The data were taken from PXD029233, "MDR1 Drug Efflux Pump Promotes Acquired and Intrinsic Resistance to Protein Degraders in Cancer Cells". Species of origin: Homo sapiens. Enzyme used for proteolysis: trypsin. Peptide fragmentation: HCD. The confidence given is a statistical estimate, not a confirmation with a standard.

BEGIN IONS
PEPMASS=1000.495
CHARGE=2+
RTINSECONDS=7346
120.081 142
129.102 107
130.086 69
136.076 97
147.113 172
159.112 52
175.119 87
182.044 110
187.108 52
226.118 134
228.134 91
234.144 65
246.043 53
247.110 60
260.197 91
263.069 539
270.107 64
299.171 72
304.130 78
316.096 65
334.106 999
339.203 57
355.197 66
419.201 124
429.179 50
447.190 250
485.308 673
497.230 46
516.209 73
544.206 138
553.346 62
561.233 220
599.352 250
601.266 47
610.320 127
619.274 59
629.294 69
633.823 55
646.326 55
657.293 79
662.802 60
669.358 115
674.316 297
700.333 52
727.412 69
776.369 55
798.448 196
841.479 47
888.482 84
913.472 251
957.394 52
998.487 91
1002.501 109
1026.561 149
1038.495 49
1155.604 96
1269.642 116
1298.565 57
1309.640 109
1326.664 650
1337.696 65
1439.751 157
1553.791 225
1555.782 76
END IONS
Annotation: {"334.106": "b3", "485.308": "y4", "1326.664": "y12", "263.069": "b2", "674.316": "b6", "913.472": "y8", "599.352": "y5", "447.190": "b4", "1553.791": "y14", "561.233": "b5", "798.448": "y7", "147.113": "y1", "1439.751": "y13", "1026.561": "y9", "544.206": "b5-NH3", "226.118": "int PQ", "610.320": "b6-CH4SO", "1269.642": "y11", "1309.640": "y12-NH3", "129.102": "y1-H2O", "1155.604": "y10", "228.134": "int LN", "260.197": "y2", "657.293": "b6-NH3", "299.171": "int ALN", "130.086": "y1-NH3", "727.412": "y6", "316.096": "b3-H2O", "270.107": "b3-CH4SO", "339.203": "int PQI", "646.326": "a6", "957.394": "b9-NH3", "429.179": "b4-H2O"}
Best hit: DM(+15.99)ALNIGNEIDAQNPQIK
Probability correct: 99%
Alternative assignments: none in contention
Formula: C83H138N24O31S; Monoisotopic mass: 1998.9681 Da; Matched intensity: 75%; Protein: Synaptosomal-associated protein 23 (SNAP23, O00161); Protein positions: 168-185; Taxon: Homo sapiens